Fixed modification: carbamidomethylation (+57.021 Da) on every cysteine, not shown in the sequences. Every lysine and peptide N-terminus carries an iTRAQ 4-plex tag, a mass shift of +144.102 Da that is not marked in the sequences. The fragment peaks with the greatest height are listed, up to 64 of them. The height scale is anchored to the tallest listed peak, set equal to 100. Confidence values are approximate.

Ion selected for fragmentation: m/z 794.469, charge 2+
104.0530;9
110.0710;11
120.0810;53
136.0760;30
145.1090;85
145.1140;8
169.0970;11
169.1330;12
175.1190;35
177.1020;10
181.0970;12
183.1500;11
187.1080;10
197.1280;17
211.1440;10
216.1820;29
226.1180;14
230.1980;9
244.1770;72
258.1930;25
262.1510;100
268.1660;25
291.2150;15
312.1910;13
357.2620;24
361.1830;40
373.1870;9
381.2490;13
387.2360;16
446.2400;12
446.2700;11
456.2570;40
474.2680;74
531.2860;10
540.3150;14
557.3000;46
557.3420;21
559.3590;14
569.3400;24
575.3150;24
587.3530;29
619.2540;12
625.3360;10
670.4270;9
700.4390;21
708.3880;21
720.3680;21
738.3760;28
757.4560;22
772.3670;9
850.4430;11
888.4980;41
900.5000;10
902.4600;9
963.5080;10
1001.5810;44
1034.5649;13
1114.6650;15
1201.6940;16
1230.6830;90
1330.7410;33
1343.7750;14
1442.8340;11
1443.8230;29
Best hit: IESILMSLPLTAR
Probability: 0.99
Competing matches: none
Mods: only the fixed ones | Elemental formula: C68[13C]3H126N17[15N]O20S | Share of listed intensity explained: 41% | Cleavages seen: 9 of 12 | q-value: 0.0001 | Protein: Oxygen-dependent coproporphyrinogen-III oxidase, mitochondrial (Cpox, P36552) | Location: 403-415 | Observed mass: 1586.923 Da | Order not shown by the fragments: P9-A12
Fragment annotation: [(145.1090, "tag ion"), (474.2680, "b3"), (1001.5810, "y9"), (888.4980, "y8"), (456.2570, "b3-H2O"), (175.1190, "y1"), (1330.7410, "y12"), (587.3530, "b4"), (258.1930, "b1"), (569.3400, "b4-H2O"), (757.4560, "y7"), (557.3420, "y5"), (700.4390, "b5"), (1201.6940, "y11"), (387.2360, "b2"), (1114.6650, "y10"), (540.3150, "y5-NH3"), (559.3590, "a4"), (312.1910, "internal PLT"), (446.2700, "a3"), (900.5000, "b7-H2O"), (230.1980, "a1"), (670.4270, "y6"), (104.0530, "Imm-M")]

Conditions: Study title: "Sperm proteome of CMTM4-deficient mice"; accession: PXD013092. Sample organism: Mus musculus. Sample conditions: material: sperm; itraq mix: Cmtm4 knockout and wild type. The protease used was trypsin. Spectrometer: Q Exactive.